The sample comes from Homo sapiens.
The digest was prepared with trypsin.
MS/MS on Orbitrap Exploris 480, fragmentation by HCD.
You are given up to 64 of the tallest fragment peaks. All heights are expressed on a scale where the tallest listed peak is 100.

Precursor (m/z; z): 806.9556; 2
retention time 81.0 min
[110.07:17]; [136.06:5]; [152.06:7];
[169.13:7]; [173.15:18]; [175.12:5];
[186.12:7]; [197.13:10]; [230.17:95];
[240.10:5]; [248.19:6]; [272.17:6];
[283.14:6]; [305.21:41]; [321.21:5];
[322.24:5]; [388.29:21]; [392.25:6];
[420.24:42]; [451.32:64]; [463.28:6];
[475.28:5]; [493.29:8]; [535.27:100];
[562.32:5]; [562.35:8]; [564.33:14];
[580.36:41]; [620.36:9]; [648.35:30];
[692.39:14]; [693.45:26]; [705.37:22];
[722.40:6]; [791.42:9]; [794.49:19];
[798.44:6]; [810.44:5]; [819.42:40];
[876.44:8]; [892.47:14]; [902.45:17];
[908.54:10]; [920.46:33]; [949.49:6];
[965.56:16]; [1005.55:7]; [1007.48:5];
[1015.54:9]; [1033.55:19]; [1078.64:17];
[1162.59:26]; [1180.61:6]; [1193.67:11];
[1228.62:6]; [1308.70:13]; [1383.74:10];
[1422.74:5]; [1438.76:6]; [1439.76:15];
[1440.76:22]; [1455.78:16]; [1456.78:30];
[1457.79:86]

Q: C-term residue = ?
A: K = lysine.

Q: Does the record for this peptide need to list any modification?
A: Yes, modified as follows: a TMTpro tag on the N-terminus and a TMTpro tag on K9.

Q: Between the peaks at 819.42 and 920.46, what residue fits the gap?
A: Here the gap is 101.04, a match for threonine (T) with its residue mass of 101.05.

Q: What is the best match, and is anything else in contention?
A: [TMTpro]-DDLGNTLEK[TMTpro]
Estimated probability: 0.99

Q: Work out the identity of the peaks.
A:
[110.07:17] n/a; [136.06:5] n/a; [152.06:7] n/a;
[169.13:7] n/a; [173.15:18] n/a; [175.12:5] n/a;
[186.12:7] n/a; [197.13:10] n/a; [230.17:95] n/a;
[240.10:5] n/a; [248.19:6] n/a; [272.17:6] n/a;
[283.14:6] n/a; [305.21:41] tag ion; [321.21:5] n/a;
[322.24:5] n/a; [388.29:21] n/a; [392.25:6] a1;
[420.24:42] b1; [451.32:64] y1; [463.28:6] n/a;
[475.28:5] n/a; [493.29:8] n/a; [535.27:100] b2;
[562.32:5] n/a; [562.35:8] y2-H2O; [564.33:14] n/a;
[580.36:41] y2; [620.36:9] a3; [648.35:30] b3;
[692.39:14] n/a; [693.45:26] y3; [705.37:22] b4;
[722.40:6] n/a; [791.42:9] a5; [794.49:19] y4;
[798.44:6] prec-NH3++; [810.44:5] n/a; [819.42:40] b5;
[876.44:8] n/a; [892.47:14] a6; [902.45:17] b6-H2O;
[908.54:10] y5; [920.46:33] b6; [949.49:6] n/a;
[965.56:16] y6; [1005.55:7] a7; [1007.48:5] n/a;
[1015.54:9] b7-H2O; [1033.55:19] b7; [1078.64:17] y7;
[1162.59:26] b8; [1180.61:6] n/a; [1193.67:11] y8;
[1228.62:6] n/a; [1308.70:13] n/a; [1383.74:10] n/a;
[1422.74:5] n/a; [1438.76:6] n/a; [1439.76:15] n/a;
[1440.76:22] n/a; [1455.78:16] n/a; [1456.78:30] n/a;
[1457.79:86] n/a

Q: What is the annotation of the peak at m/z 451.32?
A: m/z 451.32, ion y1, the last residue (K), charge 1+.

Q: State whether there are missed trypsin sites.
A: None were missed.

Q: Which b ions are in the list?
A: b1, b2, b3, b4, b5, b6, b7 and b8.